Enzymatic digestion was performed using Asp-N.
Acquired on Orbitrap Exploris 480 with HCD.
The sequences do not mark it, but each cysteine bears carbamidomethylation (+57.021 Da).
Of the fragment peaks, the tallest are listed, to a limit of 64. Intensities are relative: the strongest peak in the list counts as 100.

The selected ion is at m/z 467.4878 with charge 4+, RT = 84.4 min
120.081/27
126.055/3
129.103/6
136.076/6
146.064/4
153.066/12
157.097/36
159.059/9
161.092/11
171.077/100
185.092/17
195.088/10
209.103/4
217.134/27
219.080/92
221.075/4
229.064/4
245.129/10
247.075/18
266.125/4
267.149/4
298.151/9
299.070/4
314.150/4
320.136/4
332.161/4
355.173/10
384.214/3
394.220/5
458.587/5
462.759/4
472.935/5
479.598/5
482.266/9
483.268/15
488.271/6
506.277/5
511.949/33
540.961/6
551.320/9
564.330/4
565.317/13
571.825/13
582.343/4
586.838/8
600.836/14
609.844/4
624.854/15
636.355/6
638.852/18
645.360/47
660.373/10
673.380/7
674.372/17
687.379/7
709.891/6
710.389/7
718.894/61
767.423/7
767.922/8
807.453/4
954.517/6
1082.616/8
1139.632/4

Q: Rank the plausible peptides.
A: DMSPFFLRQYVKGHAA
Assignment confidence: near certain, 99%

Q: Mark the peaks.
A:
F immonium	120.081
Y immonium	136.076
SP-CO internal	157.097
y2	161.092
SP internal	185.092
GH internal	195.088
HA internal	209.103
PF-CO internal	217.134
a2	219.080
b2-H2O	229.064
PF internal	245.129
b2	247.075
GHA internal	266.125
y3	298.151
SPF-H2O internal	314.150
SPF internal	332.161
y4	355.173
y13++++	384.214
KGHA internal	394.220
y12+++	479.598
y5	483.268
y13+++	511.949
y14+++	540.961
FFLR internal	564.330
y10++	571.825
y11++	645.360
y12++	718.894
y13++	767.423
y13++ isotope	767.922